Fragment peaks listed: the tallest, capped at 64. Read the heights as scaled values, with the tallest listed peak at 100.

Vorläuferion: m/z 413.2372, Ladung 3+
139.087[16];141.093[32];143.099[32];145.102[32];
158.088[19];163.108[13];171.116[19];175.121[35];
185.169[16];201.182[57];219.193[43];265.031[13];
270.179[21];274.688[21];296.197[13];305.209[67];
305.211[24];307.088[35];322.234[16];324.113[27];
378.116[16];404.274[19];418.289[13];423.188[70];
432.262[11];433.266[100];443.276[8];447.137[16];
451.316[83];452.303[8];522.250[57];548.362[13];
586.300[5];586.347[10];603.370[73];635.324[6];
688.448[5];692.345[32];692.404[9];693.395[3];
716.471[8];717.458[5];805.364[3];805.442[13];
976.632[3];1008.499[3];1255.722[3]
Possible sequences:
1) [+304.2054]-QLGLVVC[+45.9877]R - 90%
Formula: C46[13C]7H96N15[15N]O13S2
Precursor mass error: -7.4 ppm
Protein match: U6 snRNA-associated Sm-like protein LSm7 (LSM7, Q9UK45)
Observed mass: 1236.690 Da
Order not fixed by the main ion series: none
Peak identities: 175.121 is y1, 270.179 is GLV internal, 305.211 is cleaved tag, 307.088 is y2-NH3, 324.113 is y2, 423.188 is y3, 433.266 is b1, 522.250 is y4, 586.347 is b3-NH3, 603.370 is b3, 635.324 is y5, 692.345 is y6, 716.471 is b4, 805.442 is y7

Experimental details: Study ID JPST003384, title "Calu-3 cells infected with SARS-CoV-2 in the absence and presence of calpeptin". Species of origin: Homo sapiens. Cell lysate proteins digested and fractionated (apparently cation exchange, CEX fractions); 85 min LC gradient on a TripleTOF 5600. Sample conditions: strain: Calu-3; material: cells. Proteins were digested with trypsin. Mass spectrometer used: TripleTOF 5600.